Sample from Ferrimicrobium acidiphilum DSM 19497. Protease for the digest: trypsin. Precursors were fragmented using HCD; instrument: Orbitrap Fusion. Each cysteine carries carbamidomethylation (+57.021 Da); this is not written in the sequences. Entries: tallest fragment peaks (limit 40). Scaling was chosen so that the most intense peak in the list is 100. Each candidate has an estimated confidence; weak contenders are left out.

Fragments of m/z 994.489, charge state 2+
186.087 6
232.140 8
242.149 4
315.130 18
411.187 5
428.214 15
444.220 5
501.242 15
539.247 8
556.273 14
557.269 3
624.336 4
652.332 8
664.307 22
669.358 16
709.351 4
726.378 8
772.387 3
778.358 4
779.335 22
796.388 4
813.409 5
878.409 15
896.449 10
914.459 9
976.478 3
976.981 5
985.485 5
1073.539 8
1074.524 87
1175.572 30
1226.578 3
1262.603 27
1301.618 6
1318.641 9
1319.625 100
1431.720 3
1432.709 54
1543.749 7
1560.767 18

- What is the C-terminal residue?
  R, that is, arginine.

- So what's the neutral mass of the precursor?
  It is 1986.963 Da, since (m/z − 1.00728) × 2 gives that value.

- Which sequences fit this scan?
  ANELQLGSTPVVDYGPN[Deamidated]GR
Est. probability: 95%

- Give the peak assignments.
  232.140	y2
444.220	y4
501.242	y5
664.307	y6
779.335	y7
878.409	y8
1074.524	y10
1175.572	y11
1262.603	y12
1319.625	y13
1432.709	y14
1560.767	y15
186.087	b2
315.130	b3
428.214	b4
556.273	b5
669.358	b6
726.378	b7
813.409	b8
914.459	b9
1301.618	y13-H2O
1543.749	y15-NH3
411.187	b4-NH3
539.247	b5-NH3
652.332	b6-NH3
709.351	b7-NH3
796.388	b8-NH3
896.449	b9-H2O
985.485	p-H2O 2+
242.149	internal LQ

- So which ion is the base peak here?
  It is y13 at m/z 1319.625: the last 13 residues (GSTPVVDYGPNGR), charge 1+.

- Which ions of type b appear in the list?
  b2, b3, b4, b5, b6, b7, b8 and b9.